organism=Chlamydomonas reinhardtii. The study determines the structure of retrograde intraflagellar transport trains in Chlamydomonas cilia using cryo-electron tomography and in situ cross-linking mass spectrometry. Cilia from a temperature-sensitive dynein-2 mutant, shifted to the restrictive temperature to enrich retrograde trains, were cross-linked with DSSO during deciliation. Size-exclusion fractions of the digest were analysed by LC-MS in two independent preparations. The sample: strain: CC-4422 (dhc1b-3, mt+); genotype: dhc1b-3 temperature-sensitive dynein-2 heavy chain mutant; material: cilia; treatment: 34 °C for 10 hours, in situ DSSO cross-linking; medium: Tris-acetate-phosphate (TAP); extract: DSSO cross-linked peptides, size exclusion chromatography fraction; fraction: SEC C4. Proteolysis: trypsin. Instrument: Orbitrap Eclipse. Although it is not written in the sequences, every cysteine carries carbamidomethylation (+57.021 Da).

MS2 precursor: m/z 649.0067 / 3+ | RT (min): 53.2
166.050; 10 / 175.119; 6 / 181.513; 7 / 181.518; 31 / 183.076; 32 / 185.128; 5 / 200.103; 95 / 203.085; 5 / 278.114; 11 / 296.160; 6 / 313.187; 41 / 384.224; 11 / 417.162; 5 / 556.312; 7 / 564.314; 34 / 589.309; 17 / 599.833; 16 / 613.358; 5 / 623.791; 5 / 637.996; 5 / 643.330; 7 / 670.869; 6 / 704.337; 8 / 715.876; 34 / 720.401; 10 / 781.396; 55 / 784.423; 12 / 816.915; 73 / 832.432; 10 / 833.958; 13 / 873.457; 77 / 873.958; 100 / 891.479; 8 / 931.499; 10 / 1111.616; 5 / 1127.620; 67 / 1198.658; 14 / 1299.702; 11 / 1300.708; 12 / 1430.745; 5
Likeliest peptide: AQLAMMTAPVVKDEWVR
Est. probability: 99%
Formula: C86H141N23O24S2
Calculated mass: 1943.9961 Da
Share of listed intensity explained: 84%
Cleavages seen: 12 of 16
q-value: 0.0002
Source protein: GPR1/FUN34/yaaH family protein (CHLRE_17g702950v5, A0A2K3CP19)
Residues: 22-38
Peak assignments: 175.119 y1, 183.076 b2-NH3, 185.128 int. LA, 200.103 b2, 203.085 int. AM, 296.160 b3-NH3, 313.187 b3, 384.224 b4, 564.314 y9²⁺, 589.309 y4, 599.833 y10²⁺, 643.330 precursor-NH3³⁺, 704.337 y5, 715.876 y12²⁺, 781.396 y13²⁺, 816.915 y14²⁺, 832.432 y6, 873.457 y15²⁺, 873.958 y15²⁺ M+1, 931.499 y7, 1127.620 y9, 1198.658 y10, 1299.702 y11, 1300.708 y11 M+1, 1430.745 y12